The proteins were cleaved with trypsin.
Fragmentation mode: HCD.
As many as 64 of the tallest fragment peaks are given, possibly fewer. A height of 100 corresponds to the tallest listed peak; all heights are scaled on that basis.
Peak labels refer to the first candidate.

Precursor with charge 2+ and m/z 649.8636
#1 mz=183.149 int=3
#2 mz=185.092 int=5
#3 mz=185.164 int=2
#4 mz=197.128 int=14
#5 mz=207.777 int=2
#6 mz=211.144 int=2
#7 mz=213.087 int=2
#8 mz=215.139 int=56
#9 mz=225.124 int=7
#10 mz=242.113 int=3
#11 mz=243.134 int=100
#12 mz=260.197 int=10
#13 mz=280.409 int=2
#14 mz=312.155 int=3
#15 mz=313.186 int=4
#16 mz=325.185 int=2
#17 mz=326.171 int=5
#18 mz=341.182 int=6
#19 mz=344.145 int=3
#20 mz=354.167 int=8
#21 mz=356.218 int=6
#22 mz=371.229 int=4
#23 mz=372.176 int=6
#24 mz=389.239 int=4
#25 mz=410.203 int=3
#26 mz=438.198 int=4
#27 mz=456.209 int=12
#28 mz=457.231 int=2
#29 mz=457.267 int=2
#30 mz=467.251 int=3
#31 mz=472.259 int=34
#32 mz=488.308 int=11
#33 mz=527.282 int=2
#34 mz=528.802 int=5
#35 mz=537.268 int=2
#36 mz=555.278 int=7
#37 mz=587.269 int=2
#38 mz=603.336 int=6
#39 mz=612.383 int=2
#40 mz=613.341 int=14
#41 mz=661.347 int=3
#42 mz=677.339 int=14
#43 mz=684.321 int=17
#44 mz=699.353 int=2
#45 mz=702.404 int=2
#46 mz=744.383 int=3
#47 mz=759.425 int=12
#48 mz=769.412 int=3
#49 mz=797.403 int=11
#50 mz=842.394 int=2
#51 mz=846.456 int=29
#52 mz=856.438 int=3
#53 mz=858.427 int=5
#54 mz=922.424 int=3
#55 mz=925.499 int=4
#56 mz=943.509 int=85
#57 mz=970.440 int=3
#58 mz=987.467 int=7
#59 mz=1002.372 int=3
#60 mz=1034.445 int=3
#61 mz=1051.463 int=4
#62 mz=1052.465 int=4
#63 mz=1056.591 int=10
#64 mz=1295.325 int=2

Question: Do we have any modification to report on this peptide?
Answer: None to report.

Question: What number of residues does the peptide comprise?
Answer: Number of residues: 12.

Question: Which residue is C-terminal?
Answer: K, lysine.

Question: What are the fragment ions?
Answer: 260.197 -> y2, 389.239 -> y3, 488.308 -> y4, 603.336 -> y5, 702.404 -> y6, 759.425 -> y7, 846.456 -> y8, 943.509 -> y9, 472.259 -> y9^2, 1056.591 -> y10, 528.802 -> y10^2, 243.134 -> b2, 356.218 -> b3, 371.229 -> y3-H2O, 925.499 -> y9-H2O, 225.124 -> b2-H2O, 215.139 -> a2, 183.149 -> LP-CO internal, 185.092 -> PS internal, 211.144 -> LP internal, 242.113 -> PSG internal, 341.182 -> PSGV internal, 344.145 -> DVE internal, 456.209 -> PSGVD internal, 457.231 -> DVEI internal, 555.278 -> PSGVDV internal

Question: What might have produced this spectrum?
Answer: LELPSGVDVEIK - 99%